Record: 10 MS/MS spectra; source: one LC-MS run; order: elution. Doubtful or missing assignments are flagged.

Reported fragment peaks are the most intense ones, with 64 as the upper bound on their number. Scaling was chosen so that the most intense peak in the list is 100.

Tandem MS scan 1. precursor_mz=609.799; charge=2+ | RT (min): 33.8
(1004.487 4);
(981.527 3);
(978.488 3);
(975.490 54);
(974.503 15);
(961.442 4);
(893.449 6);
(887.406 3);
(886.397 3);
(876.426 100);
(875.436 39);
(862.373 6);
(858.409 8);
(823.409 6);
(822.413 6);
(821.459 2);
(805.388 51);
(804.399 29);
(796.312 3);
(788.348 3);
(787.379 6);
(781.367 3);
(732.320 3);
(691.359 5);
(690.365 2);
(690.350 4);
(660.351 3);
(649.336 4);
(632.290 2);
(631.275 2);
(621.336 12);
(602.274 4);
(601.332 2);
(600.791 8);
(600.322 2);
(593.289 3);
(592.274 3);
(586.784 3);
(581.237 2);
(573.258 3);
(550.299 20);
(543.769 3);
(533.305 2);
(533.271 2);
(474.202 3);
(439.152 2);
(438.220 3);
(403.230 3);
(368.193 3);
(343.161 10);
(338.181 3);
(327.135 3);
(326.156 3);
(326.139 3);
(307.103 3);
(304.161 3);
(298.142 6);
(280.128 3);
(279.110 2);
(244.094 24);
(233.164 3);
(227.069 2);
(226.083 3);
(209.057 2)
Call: DQVAN[Ammonia-loss]SAFVER
Reliability: likely
Peak annotations: 226.083 [b2-H2O] | 227.069 [b2-NH3] | 244.094 [b2] | 304.161 [y2] | 326.139 [b3-NH3] | 343.161 [b3] | 403.230 [y3] | 533.271 [y4-NH3] | 543.769 [y10-NH3²⁺] | 550.299 [y4] | 600.791 [parent-H2O²⁺] | 621.336 [y5] | 690.350 [y6-H2O] | 787.379 [y7-H2O] | 788.348 [y7-NH3] | 805.388 [y7] | 858.409 [y8-H2O] | 876.426 [y8] | 975.490 [y9]

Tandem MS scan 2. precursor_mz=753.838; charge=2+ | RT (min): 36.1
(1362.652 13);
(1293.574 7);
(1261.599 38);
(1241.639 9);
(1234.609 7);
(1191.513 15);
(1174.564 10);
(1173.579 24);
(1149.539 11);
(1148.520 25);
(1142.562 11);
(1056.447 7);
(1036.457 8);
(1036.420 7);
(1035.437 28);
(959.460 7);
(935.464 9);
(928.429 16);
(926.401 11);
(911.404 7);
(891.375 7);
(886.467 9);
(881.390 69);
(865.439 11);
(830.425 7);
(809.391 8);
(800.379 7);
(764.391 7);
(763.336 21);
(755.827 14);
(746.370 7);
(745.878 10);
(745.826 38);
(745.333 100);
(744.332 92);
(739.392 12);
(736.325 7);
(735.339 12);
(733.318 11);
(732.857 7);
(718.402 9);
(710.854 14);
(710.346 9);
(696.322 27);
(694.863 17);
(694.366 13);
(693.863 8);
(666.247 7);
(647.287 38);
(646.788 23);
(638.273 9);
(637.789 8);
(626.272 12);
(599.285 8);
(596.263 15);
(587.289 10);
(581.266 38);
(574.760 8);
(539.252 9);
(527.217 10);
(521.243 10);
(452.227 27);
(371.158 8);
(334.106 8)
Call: DVTN[Ammonia-loss]NVHYENYR
Reliability: long shot
Next best: DVTNN[Ammonia-loss]VHYENYR (long shot)
The site of the modification is ambiguous.
Peak annotations, assuming the first: 452.227 [y3] | 527.217 [b5] | 581.266 [y4] | 596.263 [y9²⁺] | 626.272 [b6] | 637.789 [y10-H2O²⁺] | 638.273 [y10-NH3²⁺] | 646.788 [y10²⁺] | 696.322 [y11²⁺] | 735.339 [a7] | 744.332 [y5] | 763.336 [b7] | 881.390 [y6] | 926.401 [b8] | 1191.513 [y9]

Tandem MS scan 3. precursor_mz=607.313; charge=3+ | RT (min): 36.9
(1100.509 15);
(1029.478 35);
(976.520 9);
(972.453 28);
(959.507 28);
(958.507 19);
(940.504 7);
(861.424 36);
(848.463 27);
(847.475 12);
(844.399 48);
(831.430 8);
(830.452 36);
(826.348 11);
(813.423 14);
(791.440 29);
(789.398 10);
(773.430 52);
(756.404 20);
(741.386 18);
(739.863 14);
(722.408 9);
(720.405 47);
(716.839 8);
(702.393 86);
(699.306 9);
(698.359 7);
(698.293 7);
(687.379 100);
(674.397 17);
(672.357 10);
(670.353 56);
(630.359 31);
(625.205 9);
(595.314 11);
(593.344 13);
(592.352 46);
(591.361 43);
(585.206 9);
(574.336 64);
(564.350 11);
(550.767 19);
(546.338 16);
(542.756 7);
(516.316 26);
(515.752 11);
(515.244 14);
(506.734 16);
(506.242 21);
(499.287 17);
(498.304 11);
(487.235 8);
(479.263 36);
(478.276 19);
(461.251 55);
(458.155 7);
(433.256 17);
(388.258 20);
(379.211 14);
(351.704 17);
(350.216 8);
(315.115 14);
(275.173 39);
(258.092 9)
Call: no confident match

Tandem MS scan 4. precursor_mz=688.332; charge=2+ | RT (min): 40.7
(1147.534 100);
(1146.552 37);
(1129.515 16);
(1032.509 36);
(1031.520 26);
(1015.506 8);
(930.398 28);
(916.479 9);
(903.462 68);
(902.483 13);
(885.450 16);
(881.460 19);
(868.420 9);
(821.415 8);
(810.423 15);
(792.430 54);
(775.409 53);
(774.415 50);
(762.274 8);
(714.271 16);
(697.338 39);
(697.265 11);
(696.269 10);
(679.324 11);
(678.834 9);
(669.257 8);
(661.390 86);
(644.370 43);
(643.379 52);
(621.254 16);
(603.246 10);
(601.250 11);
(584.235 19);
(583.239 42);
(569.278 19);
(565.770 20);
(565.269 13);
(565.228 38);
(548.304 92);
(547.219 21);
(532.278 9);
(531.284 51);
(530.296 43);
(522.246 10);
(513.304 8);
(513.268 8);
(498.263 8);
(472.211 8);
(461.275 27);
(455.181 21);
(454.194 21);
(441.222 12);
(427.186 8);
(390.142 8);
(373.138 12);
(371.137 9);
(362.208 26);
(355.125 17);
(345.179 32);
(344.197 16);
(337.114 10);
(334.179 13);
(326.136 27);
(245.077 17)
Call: no reliable match

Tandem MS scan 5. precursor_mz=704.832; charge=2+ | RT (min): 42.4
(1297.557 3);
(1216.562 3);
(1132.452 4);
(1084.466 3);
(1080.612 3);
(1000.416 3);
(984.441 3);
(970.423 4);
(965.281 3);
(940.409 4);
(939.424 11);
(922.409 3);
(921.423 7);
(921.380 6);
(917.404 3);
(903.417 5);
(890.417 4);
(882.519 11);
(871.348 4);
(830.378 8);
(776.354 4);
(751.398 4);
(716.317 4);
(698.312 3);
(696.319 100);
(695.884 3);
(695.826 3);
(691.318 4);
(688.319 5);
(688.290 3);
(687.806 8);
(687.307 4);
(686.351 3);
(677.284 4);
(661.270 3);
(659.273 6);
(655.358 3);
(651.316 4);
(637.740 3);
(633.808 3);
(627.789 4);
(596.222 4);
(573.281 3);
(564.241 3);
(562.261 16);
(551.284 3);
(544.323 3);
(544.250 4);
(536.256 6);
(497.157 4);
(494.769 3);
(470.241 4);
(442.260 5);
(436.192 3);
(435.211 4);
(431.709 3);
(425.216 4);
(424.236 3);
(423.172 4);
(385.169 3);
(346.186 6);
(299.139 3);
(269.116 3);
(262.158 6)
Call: no peptide assigned

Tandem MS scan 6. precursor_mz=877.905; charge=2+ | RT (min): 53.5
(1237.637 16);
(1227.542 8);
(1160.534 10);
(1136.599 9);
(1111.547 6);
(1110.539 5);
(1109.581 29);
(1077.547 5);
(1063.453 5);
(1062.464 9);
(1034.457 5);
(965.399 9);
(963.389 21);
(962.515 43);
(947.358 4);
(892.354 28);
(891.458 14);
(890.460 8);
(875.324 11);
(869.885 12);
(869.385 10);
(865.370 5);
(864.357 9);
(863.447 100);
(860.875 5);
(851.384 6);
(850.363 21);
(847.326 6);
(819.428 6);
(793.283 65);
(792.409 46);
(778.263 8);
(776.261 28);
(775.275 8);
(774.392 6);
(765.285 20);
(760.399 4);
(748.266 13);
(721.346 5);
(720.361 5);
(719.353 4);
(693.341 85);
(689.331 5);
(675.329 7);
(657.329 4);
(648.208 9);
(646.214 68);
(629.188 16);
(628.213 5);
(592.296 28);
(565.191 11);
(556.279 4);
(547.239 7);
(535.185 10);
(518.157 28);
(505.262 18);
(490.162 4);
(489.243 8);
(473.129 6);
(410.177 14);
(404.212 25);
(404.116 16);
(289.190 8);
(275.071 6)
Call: [Formyl]-MDENEFVAVTSTNAAK
Reliability: long shot
Next best: MDENEFVAVTS[Formyl]TNAAK (long shot)
The site of the modification is ambiguous.
Peak annotations, assuming the first: 275.071 [b2] | 289.190 [y3] | 404.116 [b3] | 490.162 [a4] | 518.157 [b4] | 629.188 [b5-H2O] | 675.329 [y7-NH3] | 774.392 [y8-NH3] | 776.261 [b6-H2O] | 869.385 [parent-NH3²⁺] | 869.885 [parent-NH3²⁺ M+1] | 875.324 [b7-H2O] | 947.358 [b8-NH3] | 1063.453 [b9] | 1237.637 [y12]

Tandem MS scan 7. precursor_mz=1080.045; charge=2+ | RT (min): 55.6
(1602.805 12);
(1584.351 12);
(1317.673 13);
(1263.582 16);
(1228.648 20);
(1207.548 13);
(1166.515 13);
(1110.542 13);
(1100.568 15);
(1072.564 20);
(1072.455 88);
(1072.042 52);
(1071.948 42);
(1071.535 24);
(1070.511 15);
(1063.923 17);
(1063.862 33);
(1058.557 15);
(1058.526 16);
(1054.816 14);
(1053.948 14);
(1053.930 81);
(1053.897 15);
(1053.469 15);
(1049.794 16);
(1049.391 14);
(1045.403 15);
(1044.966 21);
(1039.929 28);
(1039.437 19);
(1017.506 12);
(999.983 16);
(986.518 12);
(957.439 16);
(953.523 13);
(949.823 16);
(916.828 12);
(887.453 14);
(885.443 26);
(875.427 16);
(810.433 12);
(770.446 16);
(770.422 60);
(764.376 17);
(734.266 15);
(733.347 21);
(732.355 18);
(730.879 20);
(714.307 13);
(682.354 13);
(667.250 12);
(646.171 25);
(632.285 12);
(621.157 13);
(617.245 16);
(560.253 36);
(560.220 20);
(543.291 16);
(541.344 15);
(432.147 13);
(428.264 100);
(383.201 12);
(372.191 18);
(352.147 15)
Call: KAC[Propionamide]ADATLSQITN[Deamidated]NIDPVGR
Reliability: toss-up
Peak annotations: 428.264 [y4] | 543.291 [y5] | 560.253 [b5] | 770.422 [y7] | 885.443 [y8] | 1071.535 [parent-NH3²⁺] | 1072.042 [parent-NH3²⁺ M+1]

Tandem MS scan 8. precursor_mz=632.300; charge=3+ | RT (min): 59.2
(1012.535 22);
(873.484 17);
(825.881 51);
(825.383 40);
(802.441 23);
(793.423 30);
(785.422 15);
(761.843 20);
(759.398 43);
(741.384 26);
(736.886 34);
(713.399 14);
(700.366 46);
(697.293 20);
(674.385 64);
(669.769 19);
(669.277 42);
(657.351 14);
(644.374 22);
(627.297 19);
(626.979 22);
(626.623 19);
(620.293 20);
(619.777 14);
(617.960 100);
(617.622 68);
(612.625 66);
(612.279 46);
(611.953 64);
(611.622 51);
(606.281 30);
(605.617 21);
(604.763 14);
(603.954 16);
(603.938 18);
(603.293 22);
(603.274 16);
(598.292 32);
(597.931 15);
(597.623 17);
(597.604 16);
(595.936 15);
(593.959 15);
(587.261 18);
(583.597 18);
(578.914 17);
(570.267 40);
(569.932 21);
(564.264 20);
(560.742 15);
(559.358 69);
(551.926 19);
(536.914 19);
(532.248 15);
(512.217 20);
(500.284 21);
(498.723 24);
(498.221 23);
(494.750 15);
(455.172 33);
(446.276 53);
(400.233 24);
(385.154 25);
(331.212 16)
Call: LEVERDNLAQDLATVR with an iron(III) ion in place of three protons (+52.911 Da) (unlocalised)
Reliability: toss-up
Peak annotations: 446.276 [y4] | 455.172 [b7²⁺] | 559.358 [y5] | 626.623 [parent-NH3³⁺] | 657.351 [y6-NH3] | 674.385 [y6] | 785.422 [y7-NH3] | 802.441 [y7] | 873.484 [y8]

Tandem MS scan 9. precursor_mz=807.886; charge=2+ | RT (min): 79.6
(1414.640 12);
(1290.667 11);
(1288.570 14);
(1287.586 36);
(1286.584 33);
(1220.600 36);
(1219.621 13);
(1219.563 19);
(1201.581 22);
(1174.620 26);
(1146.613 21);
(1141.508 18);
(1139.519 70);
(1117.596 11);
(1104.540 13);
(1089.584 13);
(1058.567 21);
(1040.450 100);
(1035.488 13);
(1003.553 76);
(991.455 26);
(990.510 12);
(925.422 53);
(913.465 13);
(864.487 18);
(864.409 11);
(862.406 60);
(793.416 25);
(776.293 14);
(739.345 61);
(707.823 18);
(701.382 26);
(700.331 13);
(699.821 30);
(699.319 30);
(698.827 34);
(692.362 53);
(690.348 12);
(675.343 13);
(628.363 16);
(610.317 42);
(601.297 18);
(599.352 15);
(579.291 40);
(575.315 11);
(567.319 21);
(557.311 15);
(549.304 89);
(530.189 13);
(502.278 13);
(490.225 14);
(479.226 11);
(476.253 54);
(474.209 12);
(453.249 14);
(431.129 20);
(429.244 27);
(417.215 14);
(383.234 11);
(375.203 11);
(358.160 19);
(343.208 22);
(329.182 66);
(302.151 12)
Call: SIQFVDWC[Propionamide]P[Oxidation]TGFK
Reliability: toss-up
Next best: SIQFVDW[Oxidation]C[Propionamide]PTGFK (long shot)
The site of the modification is ambiguous.
Peak annotations, assuming the first: 329.182 [b3] | 375.203 [int QFV] | 476.253 [b4] | 557.311 [b5-H2O] | 575.315 [b5] | 690.348 [b6] | 698.827 [y11-H2O²⁺] | 699.319 [y11-NH3²⁺] | 699.821 [y11-NH3²⁺ M+1] | 707.823 [y11²⁺] | 739.345 [y6] | 925.422 [y7] | 1040.450 [y8] | 1139.519 [y9] | 1286.584 [y10] | 1287.586 [y10 M+1] | 1414.640 [y11]

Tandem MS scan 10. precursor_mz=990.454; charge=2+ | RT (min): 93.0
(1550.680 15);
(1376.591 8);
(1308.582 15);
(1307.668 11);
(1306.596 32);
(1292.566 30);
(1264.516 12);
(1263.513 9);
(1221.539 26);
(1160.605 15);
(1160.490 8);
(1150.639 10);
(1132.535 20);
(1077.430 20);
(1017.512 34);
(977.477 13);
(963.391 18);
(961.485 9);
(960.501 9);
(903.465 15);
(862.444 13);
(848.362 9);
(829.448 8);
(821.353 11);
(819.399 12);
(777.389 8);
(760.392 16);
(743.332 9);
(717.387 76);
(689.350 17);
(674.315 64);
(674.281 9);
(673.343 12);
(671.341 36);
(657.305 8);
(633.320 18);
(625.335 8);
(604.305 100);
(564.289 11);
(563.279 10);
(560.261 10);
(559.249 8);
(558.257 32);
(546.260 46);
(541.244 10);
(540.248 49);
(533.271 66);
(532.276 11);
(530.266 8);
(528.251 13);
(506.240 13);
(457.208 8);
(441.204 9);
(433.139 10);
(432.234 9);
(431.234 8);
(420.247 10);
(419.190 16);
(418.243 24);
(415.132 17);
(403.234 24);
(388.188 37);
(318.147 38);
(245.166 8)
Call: [Delta:H(2)C(2)]-FSGLDQC[Propionamide]DGGWLADGSVR
Reliability: very likely
Mods: an acetaldehyde adduct on the N-terminus and propionamide on C7; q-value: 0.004; Protein's organism: Homo sapiens; Stretches of unproven order: F1-G3, G15-R18
Peak annotations: 318.147 [b3] | 403.234 [a4] | 418.243 [y4] | 431.234 [b4] | 528.251 [b5-H2O] | 533.271 [y5] | 546.260 [b5] | 558.257 [y11-NH3²⁺] | 604.305 [y6] | 674.315 [b6] | 717.387 [y7] | 848.362 [b7] | 903.465 [y8] | 960.501 [y9] | 963.391 [b8] | 1017.512 [y10] | 1077.430 [b10] | 1132.535 [y11] | 1263.513 [b11] | 1264.516 [b11 M+1] | 1306.596 [y12] | 1376.591 [b12]

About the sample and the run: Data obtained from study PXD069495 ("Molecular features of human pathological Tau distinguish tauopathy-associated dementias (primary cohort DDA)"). Source species: Homo sapiens. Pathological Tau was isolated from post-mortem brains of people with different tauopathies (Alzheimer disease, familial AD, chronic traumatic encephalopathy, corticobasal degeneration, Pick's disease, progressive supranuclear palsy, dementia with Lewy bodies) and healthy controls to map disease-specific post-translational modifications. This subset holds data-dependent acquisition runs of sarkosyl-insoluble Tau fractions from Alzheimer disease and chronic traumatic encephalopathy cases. Recorded for this sample: material: cerebral cortex; clinical group: Alzheimer disease; extract: sarkosyl-insoluble fraction. Proteins were proteolysed with trypsin. The mass spectrometer used for acquisition was timsTOF Pro.